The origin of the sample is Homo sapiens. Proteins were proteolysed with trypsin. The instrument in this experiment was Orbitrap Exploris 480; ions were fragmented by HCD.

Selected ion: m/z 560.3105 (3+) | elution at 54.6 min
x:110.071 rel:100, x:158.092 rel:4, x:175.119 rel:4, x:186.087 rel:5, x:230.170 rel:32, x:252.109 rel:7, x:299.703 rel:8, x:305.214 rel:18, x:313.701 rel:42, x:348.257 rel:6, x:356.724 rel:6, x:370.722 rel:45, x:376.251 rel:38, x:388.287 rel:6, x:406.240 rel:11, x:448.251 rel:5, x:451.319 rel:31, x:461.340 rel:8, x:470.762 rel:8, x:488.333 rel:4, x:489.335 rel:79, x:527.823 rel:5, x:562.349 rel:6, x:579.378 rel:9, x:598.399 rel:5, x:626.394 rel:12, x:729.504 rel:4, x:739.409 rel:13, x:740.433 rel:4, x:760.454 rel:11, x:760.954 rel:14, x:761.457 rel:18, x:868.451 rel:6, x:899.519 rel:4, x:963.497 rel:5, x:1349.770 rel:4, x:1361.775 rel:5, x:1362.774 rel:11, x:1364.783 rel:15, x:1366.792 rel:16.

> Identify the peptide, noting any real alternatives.
1. (tmtpro)-ALHNAEC(cam)QK(tmtpro) (very strong, 99%)

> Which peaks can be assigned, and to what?
mz,ion
110.071,immonium H
158.092,internal-NA-CO
186.087,internal-NA
252.109,internal-HN
305.214,cleaved tag
313.701,b3++
348.257,a1+
370.722,b4++
376.251,b1+
406.240,b5++
451.319,y1+
461.340,a2+
470.762,b6++
489.335,b2+
562.349,y2-NH3+
579.378,y2+
598.399,a3+
626.394,b3+
739.409,y3+
740.433,b4+
868.451,y4+

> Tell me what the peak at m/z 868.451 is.
m/z 868.451 represents y4+, namely the last 4 residues (ECQK), charge 1+.

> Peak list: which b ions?
b1, b2, b3, b4, b5 and b6.